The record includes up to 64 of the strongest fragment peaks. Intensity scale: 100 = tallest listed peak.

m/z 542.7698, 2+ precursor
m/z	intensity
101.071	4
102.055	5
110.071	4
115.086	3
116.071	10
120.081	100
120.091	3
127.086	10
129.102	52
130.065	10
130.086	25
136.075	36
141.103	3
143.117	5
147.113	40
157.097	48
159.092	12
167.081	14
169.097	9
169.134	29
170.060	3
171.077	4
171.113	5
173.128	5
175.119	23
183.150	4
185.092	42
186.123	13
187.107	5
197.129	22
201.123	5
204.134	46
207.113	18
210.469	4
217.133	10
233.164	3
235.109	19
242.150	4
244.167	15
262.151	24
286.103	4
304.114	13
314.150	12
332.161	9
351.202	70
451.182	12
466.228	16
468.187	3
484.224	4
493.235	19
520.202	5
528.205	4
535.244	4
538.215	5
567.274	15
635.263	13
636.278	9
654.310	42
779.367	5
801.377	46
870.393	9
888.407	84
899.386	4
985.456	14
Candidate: VPSFSTDFGK (99%)
Chemical formula: C50H73N11O16
Precursor mass error: +1.3 ppm
Backbone bonds with an ion: 9 of 9
Stretches of unproven order: none
Assigned peaks:
101.071	4	?
102.055	5	?
110.071	4	?
115.086	3	?
116.071	10	?
120.081	100	imm. F
120.091	3	?
127.086	10	?
129.102	52	y1-H2O
130.065	10	?
130.086	25	y1-NH3
136.075	36	?
141.103	3	?
143.117	5	?
147.113	40	y1
157.097	48	int. PS-CO
159.092	12	?
167.081	14	int. PS-H2O
169.097	9	?
169.134	29	a2
170.060	3	?
171.077	4	?
171.113	5	?
173.128	5	?
175.119	23	?
183.150	4	?
185.092	42	int. PS
186.123	13	y2-H2O
187.107	5	y2-NH3
197.129	22	b2
201.123	5	?
204.134	46	y2
207.113	18	int. SF-CO
210.469	4	?
217.133	10	?
233.164	3	?
235.109	19	int. SF
242.150	4	?
244.167	15	?
262.151	24	?
286.103	4	int. STD-H2O
304.114	13	int. STD
314.150	12	int. PSF-H2O
332.161	9	int. PSF
351.202	70	y3
451.182	12	int. FSTD
466.228	16	y4
468.187	3	?
484.224	4	y9-H2O(2+)
493.235	19	y9(2+)
520.202	5	?
528.205	4	?
535.244	4	?
538.215	5	?
567.274	15	y5
635.263	13	int. PSFSTD
636.278	9	?
654.310	42	y6
779.367	5	?
801.377	46	y7
870.393	9	y8-H2O
888.407	84	y8
899.386	4	?
985.456	14	y9

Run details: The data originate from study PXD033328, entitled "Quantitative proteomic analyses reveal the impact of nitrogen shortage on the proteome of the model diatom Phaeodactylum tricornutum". Taxonomy: Phaeodactylum tricornutum. Sample conditions: strain: Pt1 CCMP2561; material: cells; time: 7 days. Proteins were subjected to digestion with trypsin. The measurements used Q Exactive HF as the mass spectrometer and HCD for fragmentation.